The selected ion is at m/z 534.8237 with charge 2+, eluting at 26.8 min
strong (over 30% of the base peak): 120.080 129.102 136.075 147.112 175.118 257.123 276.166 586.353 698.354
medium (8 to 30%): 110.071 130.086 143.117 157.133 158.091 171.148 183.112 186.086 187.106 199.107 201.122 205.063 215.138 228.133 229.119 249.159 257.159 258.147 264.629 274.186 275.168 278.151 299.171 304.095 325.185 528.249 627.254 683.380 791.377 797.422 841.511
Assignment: INAALPTIQK - confident, 99%
Mods: none; Theoretical neutral mass: 1067.6339 Da; Mass error: -1.0 ppm; Share of listed intensity explained: 25%; Residues the ladder does not order: I1-N2, A4-L5, P6-I8
Marked peaks: 129.102 [y1-H2O], 586.353 [y5], 147.112 [y1], 228.133 [b2], 257.159 [y2-H2O], 130.086 [y1-NH3], 299.171 [b3], 841.511 [y8], 275.168 [y2], 258.147 [y2-NH3]

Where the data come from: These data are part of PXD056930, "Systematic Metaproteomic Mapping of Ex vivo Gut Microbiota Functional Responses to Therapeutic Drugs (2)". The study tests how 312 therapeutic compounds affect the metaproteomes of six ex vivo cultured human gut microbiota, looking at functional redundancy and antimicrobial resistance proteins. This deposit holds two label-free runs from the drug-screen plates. Experimental condition: organism: human gut metagenome; material: feces (ex vivo cultured gut microbiota). Proteins were subjected to digestion with trypsin. Fragment spectra were generated by HCD and measured on Orbitrap Exploris 480.